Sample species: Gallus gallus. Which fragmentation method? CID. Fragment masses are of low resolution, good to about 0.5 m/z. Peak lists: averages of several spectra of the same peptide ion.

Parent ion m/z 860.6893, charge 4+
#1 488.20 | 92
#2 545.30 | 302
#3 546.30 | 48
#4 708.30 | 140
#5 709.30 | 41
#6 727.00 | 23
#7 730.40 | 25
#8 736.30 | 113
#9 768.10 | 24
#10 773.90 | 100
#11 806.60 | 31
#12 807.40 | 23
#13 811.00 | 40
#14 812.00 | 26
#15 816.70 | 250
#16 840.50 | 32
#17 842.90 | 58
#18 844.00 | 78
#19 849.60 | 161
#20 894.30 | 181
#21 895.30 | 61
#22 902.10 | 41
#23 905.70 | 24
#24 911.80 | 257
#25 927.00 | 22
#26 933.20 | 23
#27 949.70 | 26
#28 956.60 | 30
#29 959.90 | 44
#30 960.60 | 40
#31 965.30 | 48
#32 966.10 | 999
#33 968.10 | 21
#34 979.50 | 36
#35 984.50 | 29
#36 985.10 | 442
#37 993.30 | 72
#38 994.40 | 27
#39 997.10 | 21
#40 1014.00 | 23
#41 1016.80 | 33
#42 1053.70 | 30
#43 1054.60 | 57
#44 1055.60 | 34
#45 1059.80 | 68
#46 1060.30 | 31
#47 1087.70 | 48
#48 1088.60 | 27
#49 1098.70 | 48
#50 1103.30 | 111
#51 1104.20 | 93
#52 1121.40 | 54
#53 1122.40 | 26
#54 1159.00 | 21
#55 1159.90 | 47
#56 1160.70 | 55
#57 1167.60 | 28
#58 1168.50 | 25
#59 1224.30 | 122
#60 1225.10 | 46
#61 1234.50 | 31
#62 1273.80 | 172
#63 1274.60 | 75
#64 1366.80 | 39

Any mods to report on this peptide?
No, nothing to report.

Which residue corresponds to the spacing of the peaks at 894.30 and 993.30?
Peak-to-peak difference 99.00; matches valine (V), residue mass 99.07.

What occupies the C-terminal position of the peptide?
K (lysine).

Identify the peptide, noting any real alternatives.
1) MFGQELLFGRLDKDTLQNVLQVWYGPDEK (99%)

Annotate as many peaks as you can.
488.20 = y4, 545.30 = y5, 546.30 = y5 13C, 708.30 = y6, 709.30 = y6 13C, 736.30 = b19³⁺, 773.90 = b20³⁺, 816.70 = b21³⁺ or b14-H2O²⁺, 849.60 = b22³⁺, 894.30 = y7, 911.80 = b23³⁺, 966.10 = b24³⁺ or b8, 985.10 = b25³⁺, 993.30 = y8, 994.40 = y8 13C, 997.10 = b17²⁺, 1103.30 = b19²⁺ or y9-H2O, 1121.40 = y9, 1122.40 = y9 13C, 1224.30 = b21²⁺, 1234.50 = y10, 1273.80 = b22²⁺, 1366.80 = b23²⁺

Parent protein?
Vitellogenin-1 (VTG1, P87498), residues 733 to 761.

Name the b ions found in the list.
b17, b19, b20, b21, b22, b23 and b25.

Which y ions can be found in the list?
y4, y5, y6, y7, y8, y9 and y10.